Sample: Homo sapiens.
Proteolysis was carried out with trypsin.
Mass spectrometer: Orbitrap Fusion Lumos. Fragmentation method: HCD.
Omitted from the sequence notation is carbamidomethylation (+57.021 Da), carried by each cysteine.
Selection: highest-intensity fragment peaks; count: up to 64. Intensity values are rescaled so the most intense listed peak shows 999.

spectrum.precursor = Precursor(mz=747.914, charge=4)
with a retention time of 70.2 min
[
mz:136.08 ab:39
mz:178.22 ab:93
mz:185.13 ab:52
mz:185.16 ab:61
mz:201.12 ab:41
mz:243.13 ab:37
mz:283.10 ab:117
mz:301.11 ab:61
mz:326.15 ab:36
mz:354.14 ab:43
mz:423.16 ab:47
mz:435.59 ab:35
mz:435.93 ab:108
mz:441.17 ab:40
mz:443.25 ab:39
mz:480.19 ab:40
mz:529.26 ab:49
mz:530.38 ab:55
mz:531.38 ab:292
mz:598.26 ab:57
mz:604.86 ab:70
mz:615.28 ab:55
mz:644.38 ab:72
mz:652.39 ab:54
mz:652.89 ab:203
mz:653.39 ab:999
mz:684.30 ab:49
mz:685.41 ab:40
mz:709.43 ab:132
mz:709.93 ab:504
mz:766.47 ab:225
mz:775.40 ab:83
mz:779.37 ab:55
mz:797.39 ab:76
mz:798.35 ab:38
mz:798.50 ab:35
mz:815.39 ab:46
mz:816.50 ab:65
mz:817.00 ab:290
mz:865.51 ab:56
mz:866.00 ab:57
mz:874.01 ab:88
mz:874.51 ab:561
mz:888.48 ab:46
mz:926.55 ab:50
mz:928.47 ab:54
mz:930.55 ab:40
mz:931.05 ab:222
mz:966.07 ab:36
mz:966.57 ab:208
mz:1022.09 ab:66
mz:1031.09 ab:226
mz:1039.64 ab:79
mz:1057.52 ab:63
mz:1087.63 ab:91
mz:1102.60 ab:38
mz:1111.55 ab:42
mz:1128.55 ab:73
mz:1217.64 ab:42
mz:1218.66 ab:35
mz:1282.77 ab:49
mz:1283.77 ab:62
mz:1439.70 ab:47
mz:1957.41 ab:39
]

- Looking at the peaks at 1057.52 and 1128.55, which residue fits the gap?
  The two peaks differ by 71.03; this matches alanine (A), residue mass 71.04.

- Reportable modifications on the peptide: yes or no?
  Yes. Modification list: a heavy SILAC label on R21, a heavy SILAC label on K25 and a heavy SILAC label on R28.

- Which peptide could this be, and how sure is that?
  EGNASGVSLLEALDTILPPTR(+10)PTDK(+8)PLR(+10)
ID confidence: 99%

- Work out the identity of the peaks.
  - y11++, 653.39
- y15++, 874.51
- y12++, 709.93
- y4, 531.38
- y14++, 817.00
- y18++, 1031.09
- y13++, 766.47
- y16++, 931.05
- y17++, 966.57
- b3-H2O, 283.10
- y11+++, 435.93
- y19++, 1087.63
- b9-H2O, 797.39
- b12, 1128.55
- y11-H2O++, 644.38
- y10++, 604.86
- y18-H2O++, 1022.09
- b11, 1057.52
- b3, 301.11
- y15-NH3++, 866.00
- y15-H2O++, 865.51
- b7, 615.28
- b10, 928.47
- y1, 185.13
- b8-H2O, 684.30
- b15-H2O, 1439.70
- b9, 815.39
- b4-H2O, 354.14
- internal SL, 201.12
- b5-H2O, 441.17
- internal SLLE, 443.25
- internal LE, 243.13

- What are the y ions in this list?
  y1, y4, y10, y11, y12, y13, y14, y15, y16, y17, y18 and y19.

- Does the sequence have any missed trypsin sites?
  No site was missed.

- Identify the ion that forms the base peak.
  The peak at m/z 653.39 comes from y11++, that is, the last 11 residues (PPTRPTDKPLR), charge 2+.

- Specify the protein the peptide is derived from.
  Elongation factor 1-alpha 2 (EEF1A2, Q05639), residues 220 to 247.